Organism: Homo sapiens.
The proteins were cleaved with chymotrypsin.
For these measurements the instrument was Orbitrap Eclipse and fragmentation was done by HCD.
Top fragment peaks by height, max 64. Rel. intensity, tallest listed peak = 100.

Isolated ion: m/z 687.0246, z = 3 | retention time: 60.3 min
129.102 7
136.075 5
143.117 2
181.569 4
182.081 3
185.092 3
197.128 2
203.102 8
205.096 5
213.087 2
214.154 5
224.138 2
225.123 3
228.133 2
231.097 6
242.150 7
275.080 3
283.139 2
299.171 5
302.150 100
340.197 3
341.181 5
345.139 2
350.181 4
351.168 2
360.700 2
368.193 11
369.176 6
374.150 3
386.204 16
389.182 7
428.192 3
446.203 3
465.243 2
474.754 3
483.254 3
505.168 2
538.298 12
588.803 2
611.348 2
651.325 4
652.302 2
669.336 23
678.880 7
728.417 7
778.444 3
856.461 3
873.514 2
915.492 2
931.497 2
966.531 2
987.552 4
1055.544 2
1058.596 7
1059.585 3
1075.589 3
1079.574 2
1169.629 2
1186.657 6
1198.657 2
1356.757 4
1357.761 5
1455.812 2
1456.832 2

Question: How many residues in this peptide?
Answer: 18 residues long.

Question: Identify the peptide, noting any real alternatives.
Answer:
  TENC[Carbamidomethyl]VVGIQANTERINKL	confident

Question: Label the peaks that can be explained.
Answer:
203.10  a2
213.09  b2-H2O
231.10  b2
345.14  b3
505.17  b4
678.88  y12²⁺
728.42  y13²⁺
873.51  y7
987.55  y8
1058.60  y9
1169.63  y10-NH3
1186.66  y10
1356.76  y12
1357.76  y12 iso1
1455.81  y13

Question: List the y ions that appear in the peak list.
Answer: y7, y8, y9, y10, y12 and y13.

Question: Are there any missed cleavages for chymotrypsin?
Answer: It has none.

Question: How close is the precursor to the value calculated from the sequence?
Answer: The theoretical m/z is 687.0249, which gives an error of -0.4 ppm.